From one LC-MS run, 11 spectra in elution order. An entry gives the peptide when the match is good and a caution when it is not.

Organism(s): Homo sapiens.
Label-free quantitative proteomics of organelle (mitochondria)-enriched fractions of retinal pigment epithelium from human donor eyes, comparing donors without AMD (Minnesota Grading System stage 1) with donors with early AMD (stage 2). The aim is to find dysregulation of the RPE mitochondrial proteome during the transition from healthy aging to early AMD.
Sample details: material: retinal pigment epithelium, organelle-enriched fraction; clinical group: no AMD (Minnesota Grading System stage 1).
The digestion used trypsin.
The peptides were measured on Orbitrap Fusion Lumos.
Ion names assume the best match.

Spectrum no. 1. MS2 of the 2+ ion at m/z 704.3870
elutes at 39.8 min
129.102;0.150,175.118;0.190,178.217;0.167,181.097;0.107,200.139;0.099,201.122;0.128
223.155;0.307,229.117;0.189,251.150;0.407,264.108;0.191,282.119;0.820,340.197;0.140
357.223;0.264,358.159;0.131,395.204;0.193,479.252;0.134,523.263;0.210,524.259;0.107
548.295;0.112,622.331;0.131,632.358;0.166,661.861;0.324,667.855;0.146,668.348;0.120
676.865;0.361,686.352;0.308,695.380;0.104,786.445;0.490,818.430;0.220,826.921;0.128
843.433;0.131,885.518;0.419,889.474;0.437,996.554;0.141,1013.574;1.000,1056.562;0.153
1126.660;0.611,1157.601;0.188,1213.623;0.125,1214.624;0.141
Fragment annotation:
357.223 y3
786.445 y7
885.518 y8
1013.574 y9
1126.660 y10
632.358 y11^2
282.119 b3
395.204 b4
523.263 b5
622.331 b6
340.197 y3-NH3
996.554 y9-NH3
264.108 b3-H2O
695.380 precursor-H2O^2
223.155 HL-CO internal
251.150 HL internal
Possible peptides:
* SGHLQVNTTLPAR[Methyl] - speculative

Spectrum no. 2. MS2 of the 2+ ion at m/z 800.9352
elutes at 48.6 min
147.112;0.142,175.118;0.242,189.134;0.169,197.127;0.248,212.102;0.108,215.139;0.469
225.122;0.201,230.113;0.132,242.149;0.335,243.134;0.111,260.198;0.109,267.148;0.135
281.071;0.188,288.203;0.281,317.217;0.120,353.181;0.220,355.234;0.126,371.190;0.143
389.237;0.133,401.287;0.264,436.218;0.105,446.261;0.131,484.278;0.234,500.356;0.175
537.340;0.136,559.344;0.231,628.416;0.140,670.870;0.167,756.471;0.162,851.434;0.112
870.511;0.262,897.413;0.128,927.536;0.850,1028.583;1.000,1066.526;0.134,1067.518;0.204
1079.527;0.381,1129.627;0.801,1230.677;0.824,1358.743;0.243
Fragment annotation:
189.134 y1
288.203 y2
401.287 y3
500.356 y4
628.416 y5
756.471 y6
870.511 y7
927.536 y8
1028.583 y9
1129.627 y10
1230.677 y11
1358.743 y12
243.134 b2
371.190 b3
670.870 y12-H2O^2
225.122 b2-H2O
353.181 b3-H2O
215.139 a2
212.102 QT-H2O internal
230.113 QT internal
242.149 IQ internal
Possible peptides:
* EIQTTTGNQQVLVR[Methyl] - good
Matched intensity: 69%; Protein's organism: Homo sapiens; Stretches of unproven order: E1-I2

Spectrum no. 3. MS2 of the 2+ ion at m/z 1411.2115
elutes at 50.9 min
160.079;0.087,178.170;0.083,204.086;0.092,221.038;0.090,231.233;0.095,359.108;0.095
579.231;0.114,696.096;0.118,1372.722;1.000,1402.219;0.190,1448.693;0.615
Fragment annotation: no ion series assigned
Possible peptides: no reliable match

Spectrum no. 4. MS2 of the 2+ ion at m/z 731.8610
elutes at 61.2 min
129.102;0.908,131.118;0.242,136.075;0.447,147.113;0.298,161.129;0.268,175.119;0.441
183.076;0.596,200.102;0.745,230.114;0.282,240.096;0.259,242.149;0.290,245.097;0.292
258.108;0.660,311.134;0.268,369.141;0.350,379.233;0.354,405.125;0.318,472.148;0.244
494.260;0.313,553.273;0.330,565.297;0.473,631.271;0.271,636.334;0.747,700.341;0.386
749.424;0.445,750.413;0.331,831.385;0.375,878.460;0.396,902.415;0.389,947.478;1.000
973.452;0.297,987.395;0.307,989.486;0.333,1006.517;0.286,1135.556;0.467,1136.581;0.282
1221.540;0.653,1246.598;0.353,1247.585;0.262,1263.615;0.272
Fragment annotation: no ion series assigned
Possible peptides: unidentified

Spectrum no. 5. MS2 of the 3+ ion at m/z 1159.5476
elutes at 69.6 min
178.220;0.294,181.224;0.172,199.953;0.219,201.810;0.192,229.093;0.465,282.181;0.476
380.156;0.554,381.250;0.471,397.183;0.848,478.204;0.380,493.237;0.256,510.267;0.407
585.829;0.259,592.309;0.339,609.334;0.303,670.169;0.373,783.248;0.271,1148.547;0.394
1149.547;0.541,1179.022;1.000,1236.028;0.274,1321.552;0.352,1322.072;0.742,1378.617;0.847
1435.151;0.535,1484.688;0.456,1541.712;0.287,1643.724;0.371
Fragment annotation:
1148.547 y11
1378.617 y13
1643.724 y15
1179.022 y21^2
229.093 b2
397.183 b4
510.267 b5
609.334 b6
380.156 b4-NH3
493.237 b5-NH3
592.309 b6-NH3
282.181 PAI internal
381.250 PAIV internal
1149.547 y11 iso1
Possible peptides:
* NNPAIVIIGNNGQIHYDHQN[Deamidated]DGASQALASC[Carbamidomethyl]QR - fair
* NNPAIVIIGNNGQIHYDHQNDGASQ[Deamidated]ALASC[Carbamidomethyl]QR - speculative
* NNPAIVIIGNNGQIHYDHQNDGASQALASC[Carbamidomethyl]Q[Deamidated]R - speculative
The fragments leave the site open.
Protein's organism: Homo sapiens

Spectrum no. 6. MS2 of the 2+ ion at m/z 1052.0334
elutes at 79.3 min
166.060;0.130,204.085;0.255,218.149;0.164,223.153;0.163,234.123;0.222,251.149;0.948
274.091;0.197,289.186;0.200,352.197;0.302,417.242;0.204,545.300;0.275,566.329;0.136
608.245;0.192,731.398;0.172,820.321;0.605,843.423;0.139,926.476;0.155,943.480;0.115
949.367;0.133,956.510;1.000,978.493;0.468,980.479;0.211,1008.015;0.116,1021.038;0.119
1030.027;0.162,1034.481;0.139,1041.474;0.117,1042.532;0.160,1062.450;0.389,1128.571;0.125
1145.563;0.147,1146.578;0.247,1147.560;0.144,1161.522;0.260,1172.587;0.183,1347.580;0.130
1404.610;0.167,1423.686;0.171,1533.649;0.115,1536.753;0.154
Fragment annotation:
218.149 y2
289.186 y3
417.242 y4
545.300 y5
731.398 y7
956.510 y9
1172.587 y11
251.149 b2
352.197 b3
566.329 b5
1147.560 b10
223.153 a2
Possible peptides:
* LHTTLLDITDPQSVQQAAK, carrying an aluminium ion in place of three protons (+23.958 Da) at an undetermined site - good
Protein's organism: Homo sapiens

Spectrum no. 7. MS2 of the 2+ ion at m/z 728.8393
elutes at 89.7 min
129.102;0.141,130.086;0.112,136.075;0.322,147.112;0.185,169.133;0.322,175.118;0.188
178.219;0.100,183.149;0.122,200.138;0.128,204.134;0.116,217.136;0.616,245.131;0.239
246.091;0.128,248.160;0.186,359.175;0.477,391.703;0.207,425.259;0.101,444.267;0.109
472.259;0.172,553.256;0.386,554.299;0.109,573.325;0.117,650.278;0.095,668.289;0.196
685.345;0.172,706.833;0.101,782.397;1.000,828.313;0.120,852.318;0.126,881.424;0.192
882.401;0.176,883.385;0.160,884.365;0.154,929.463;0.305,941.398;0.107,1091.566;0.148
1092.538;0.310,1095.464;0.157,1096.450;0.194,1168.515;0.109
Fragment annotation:
147.112 y1
248.160 y2
573.325 y5
245.131 b2
359.175 b3
472.259 b4
884.365 b7
1096.450 b9
129.102 y1-H2O
130.086 y1-NH3
217.136 a2
444.267 a4
Possible peptides:
* IMNLIC[Carbamidomethyl]DPDLTK plus an aluminium ion in place of three protons (+23.958 Da), site not determined - good
Protein's organism: Homo sapiens

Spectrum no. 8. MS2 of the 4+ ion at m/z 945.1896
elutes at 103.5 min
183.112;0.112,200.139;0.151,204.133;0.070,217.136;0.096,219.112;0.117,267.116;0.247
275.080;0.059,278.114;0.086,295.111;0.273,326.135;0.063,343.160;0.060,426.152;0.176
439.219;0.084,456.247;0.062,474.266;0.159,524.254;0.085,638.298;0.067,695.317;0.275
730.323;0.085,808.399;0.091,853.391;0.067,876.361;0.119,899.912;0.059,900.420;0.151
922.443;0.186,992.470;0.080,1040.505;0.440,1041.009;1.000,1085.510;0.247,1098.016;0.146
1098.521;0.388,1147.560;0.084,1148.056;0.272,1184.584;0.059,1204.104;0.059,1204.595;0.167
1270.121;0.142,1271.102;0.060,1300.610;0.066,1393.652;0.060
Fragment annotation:
204.133 y2
1300.610 y24^2
900.420 y25^3
1393.652 y26^2
343.160 b3
456.247 b4
730.323 b6
992.470 b8
326.135 b3-NH3
439.219 b4-NH3
876.361 b7-NH3
200.139 a2
Possible peptides:
* QVDLC[Carbamidomethyl]NYVSVNGATAHPHIENDGTVYNIGNC[Propionamide]FGK - speculative

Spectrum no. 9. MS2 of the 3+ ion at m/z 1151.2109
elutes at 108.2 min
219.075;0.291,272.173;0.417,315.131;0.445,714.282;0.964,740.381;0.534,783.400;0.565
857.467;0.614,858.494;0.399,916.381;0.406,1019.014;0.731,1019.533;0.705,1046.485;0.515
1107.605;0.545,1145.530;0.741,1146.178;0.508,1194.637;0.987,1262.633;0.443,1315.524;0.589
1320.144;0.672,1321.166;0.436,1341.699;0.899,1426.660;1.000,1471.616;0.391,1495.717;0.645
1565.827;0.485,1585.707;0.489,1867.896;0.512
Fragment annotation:
272.173 y2
857.467 y7
1107.605 y9
1194.637 y10
1341.699 y11
1565.827 y13
783.400 y13^2
1019.014 y18^2
1262.633 y22^2
315.131 b3
714.282 b6
1315.524 b11
Possible peptides:
* ANEFHDVNC[Carbamidomethyl]EVVAVSVDSHFSHLAWINTPR at M+1 - tentative
* ANEFHDVN[Deamidated]C[Carbamidomethyl]EVVAVSVDSHFSHLAWINTPR - speculative
A deamidated peptide is hard to tell from a heavier isotope of the unmodified one.
Protein's organism: Homo sapiens

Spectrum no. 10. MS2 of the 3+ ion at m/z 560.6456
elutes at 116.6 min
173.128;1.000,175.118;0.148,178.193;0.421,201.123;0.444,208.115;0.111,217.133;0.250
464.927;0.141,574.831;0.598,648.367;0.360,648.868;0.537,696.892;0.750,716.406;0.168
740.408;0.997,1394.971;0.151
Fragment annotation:
175.118 y1
716.406 y6
574.831 y9^2
648.367 y10^2
696.892 y11^2
464.927 y11^3
740.408 y12^2
201.123 b2
173.128 a2
648.868 y10^2 iso1
Possible peptides:
* SLSPFYLRPPSFLR - good
Matched intensity: 85%; Protein's organism: Homo sapiens; Stretches of unproven order: S1-L2, Y6-R8, P9-L13

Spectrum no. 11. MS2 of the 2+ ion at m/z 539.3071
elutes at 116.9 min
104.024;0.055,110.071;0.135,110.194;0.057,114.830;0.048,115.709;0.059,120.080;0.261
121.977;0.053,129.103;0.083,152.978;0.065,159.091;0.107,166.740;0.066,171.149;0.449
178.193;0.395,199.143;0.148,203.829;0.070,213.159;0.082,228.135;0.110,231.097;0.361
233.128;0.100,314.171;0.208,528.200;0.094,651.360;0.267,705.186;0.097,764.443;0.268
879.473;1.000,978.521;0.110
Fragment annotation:
651.360 y4
764.443 y5
879.473 y6
199.143 b2
314.171 b3
171.149 a2
159.091 W immonium
Possible peptides:
* VVDLLYWR[Methyl] - good
Matched intensity: 52%; Protein's organism: Homo sapiens; Stretches of unproven order: L5-R8